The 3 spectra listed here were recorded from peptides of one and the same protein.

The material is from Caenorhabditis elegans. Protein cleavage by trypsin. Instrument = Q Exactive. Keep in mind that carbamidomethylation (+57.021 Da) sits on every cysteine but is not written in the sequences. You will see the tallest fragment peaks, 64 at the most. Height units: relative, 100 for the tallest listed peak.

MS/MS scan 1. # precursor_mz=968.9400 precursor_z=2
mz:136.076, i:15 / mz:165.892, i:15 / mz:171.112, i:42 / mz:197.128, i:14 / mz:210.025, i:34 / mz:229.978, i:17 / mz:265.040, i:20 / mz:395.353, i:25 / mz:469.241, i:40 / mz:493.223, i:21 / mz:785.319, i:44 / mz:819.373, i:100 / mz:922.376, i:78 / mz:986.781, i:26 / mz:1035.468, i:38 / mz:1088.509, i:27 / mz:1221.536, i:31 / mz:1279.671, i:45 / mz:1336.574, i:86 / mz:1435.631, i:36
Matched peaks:
  493.223 y4
  785.319 y6
  922.376 y7
  1035.468 y8
  1221.536 y9
  1336.574 y10
  1435.631 y11
  819.373 y13++
  171.112 b2
  136.076 imm. Y
Ranking: {"GLETTVDWLHEYACSR": 0.90}

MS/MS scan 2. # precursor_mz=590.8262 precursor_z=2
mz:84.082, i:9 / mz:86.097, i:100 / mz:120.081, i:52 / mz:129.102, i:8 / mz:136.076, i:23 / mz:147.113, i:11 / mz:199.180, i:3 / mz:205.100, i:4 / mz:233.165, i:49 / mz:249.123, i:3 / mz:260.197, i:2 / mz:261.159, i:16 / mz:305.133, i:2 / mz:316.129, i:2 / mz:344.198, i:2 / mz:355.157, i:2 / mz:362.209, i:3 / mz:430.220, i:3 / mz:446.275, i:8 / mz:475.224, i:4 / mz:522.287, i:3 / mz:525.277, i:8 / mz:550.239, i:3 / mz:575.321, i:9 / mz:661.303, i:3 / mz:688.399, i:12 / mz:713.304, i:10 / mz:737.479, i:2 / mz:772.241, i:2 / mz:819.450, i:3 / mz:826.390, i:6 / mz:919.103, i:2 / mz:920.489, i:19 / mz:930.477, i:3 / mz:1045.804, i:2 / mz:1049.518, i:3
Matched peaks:
  147.113 y1
  260.197 y2
  446.275 y3
  575.321 y4
  688.399 y5
  819.450 y6
  920.489 y7
  261.159 b2
  362.209 b3
  129.102 y1-H2O
  525.277 y8-H2O++
  344.198 b3-H2O
  233.165 a2
  249.123 internal FT
  316.129 internal EW
  475.224 internal TMIE
  84.082 imm. K-NH3
  86.097 imm. L/I
  120.081 imm. F
Ranking: {"LFTMIEWIK": 0.99}

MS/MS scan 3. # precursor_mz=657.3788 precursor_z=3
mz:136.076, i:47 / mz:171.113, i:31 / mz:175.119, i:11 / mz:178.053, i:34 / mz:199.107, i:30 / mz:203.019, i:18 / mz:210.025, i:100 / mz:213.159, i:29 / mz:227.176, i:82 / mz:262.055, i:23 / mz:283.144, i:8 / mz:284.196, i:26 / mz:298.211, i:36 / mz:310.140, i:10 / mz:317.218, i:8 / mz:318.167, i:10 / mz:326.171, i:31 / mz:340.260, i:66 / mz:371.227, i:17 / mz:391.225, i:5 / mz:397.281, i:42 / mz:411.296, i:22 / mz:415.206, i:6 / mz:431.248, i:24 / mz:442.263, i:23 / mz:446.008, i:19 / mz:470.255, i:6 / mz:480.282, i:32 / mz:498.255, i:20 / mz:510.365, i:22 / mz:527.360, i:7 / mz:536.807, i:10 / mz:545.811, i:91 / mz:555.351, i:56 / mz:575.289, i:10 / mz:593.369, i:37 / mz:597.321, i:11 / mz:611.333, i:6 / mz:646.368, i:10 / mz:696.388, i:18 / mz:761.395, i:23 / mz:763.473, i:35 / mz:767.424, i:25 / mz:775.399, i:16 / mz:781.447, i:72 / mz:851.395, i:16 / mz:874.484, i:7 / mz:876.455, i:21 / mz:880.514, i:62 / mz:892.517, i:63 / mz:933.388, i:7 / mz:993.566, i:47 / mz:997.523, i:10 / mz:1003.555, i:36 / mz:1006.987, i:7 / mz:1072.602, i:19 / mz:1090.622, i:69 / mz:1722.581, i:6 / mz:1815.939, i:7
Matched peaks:
  317.218 y3
  480.282 y4
  593.369 y5
  763.473 y7
  892.517 y8
  993.566 y9
  1090.622 y10
  545.811 y10++
  442.263 b4
  555.351 b5
  781.447 b7
  391.225 b7++
  880.514 b8
  1072.602 y10-H2O
  536.807 y10-H2O++
  527.360 a5
  171.113 internal AV
  199.107 internal PT
  213.159 internal VI
  284.196 internal AVI
  326.171 internal PEV
  371.227 internal LKE
  498.255 internal PTEAV
  136.076 imm. Y
Ranking: {"ALKEIPEVPTEAVIYVAK": 0.99}

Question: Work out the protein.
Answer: Leucine--tRNA ligase (lars-1, Q09996).

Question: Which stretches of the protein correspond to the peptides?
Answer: GLETTVDWLHEYACSR (561-576), LFTMIEWIK (769-777), ALKEIPEVPTEAVIYVAK (929-946).

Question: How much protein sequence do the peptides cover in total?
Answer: In residues: 43 of 1186, or 4%.